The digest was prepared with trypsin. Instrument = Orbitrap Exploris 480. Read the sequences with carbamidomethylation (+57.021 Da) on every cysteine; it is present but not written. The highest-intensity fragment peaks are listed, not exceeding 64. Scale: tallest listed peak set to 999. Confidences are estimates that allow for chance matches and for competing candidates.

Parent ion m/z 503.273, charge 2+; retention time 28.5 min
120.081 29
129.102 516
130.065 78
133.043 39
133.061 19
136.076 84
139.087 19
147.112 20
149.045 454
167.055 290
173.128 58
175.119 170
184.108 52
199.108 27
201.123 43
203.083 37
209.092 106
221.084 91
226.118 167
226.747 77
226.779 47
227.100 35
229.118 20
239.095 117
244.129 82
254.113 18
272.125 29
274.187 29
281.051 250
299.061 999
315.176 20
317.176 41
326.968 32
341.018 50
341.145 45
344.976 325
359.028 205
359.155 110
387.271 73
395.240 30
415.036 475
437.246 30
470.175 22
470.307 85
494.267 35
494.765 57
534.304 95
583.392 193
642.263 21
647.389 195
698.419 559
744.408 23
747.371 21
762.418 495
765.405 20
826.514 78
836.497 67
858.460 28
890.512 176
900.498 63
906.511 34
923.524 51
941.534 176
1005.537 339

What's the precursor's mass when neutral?
1004.531 Da, from (m/z − 1.00728) × 2.

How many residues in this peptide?
Length: 8 residues.

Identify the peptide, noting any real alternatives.
DKDLM[Oxidation]LVR
Posterior probability: 99%

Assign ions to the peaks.
y6-CH4SO at 698.419; y6 at 762.418; prec at 1005.537; y5 at 647.389; y5-CH4SO at 583.392; y7 at 890.512; y1 at 175.119; b2-H2O at 226.118; b3 at 359.155; y4 at 534.304; y4-CH4SO at 470.307; b2 at 244.129; y7-CH4SO at 826.514; y3 at 387.271; prec-NH3^2 at 494.765; b3-H2O at 341.145; b2-NH3 at 227.100; prec-H2O^2 at 494.267; y7-NH3^2 at 437.246; y2 at 274.187; y6-H2O at 744.408

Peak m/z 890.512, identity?
m/z 890.512 is assigned as y7, that is, the last 7 residues (KDLMLVR), charge 1+.

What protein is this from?
BATXSVSP12 (A0A1L8D658, Bothrops atrox), residues 108 to 115; number of other genes with the same peptide: 1.